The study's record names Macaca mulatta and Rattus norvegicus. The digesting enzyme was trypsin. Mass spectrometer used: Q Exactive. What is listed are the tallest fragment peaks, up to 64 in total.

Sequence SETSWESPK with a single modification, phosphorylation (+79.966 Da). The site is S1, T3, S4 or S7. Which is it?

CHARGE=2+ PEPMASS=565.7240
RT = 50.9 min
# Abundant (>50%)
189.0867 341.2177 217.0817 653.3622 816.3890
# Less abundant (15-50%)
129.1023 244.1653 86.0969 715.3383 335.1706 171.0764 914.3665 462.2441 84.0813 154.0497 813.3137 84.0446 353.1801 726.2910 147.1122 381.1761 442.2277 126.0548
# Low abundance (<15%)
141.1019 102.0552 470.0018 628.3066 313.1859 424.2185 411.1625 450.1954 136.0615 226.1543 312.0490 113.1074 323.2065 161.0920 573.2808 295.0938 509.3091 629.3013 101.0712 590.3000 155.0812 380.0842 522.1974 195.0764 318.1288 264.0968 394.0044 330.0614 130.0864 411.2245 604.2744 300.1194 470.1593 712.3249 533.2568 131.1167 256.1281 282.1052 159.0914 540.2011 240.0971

ion(s): y3 at 411.1625, y4 at 540.2011 and y5 at 726.2910 | fits: S7 | does not fit: S4. The evidence from y3 at 411.1625, y5 at 726.2910 and y6 at 813.3137 fits S7 and not T3. ion(s): b2 at 217.0817, y6 at 813.3137 and y7 at 914.3665 | fits: S7 | does not fit: S1. Modified at S7: SETSWES(ph)PK.

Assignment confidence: 99%
Ion assignments: a2 (189.0867), b2 (217.0817), y7-H3PO4 (816.3890), y1-H2O (129.1023), y2 (244.1653), y6-H3PO4 (715.3383), y7 (914.3665), immonium K-NH3 (84.0813), y6 (813.3137), immonium E-H2O (84.0446), y5 (726.2910), y1 (147.1122), y4-H3PO4 (442.2277), immonium E (102.0552), y5-H3PO4 (628.3066), y3-H3PO4 (313.1859), y3 (411.1625), y2-H2O (226.1543), y4-H2O (522.1974), b3 (318.1288), y1-NH3 (130.0864), b3-H2O (300.1194), immonium W (159.0914), y4 (540.2011)